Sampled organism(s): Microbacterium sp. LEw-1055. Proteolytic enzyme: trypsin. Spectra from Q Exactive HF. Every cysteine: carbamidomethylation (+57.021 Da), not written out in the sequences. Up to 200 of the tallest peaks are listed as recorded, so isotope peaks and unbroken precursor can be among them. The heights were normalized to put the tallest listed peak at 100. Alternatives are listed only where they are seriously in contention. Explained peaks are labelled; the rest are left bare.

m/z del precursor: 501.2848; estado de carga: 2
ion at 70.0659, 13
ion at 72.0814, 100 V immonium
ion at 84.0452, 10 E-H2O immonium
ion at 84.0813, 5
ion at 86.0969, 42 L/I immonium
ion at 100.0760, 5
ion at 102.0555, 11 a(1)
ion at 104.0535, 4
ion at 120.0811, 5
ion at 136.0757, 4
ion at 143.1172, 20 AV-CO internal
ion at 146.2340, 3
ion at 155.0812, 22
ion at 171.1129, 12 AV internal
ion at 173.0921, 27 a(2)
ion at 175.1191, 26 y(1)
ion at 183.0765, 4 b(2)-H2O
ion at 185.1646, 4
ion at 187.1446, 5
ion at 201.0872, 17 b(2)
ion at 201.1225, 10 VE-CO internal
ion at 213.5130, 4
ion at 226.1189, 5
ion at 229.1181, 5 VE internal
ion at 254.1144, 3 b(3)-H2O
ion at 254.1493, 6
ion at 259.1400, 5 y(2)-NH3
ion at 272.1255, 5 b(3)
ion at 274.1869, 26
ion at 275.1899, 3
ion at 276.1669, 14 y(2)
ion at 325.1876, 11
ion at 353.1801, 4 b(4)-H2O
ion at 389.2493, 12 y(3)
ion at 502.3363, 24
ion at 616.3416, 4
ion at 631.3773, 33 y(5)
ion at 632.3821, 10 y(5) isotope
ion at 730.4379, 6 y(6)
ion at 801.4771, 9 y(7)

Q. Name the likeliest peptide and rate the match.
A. EAAVEIITR (near certain, 99%)

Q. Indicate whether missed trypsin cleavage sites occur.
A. No site was missed.

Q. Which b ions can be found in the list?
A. b2 and b3.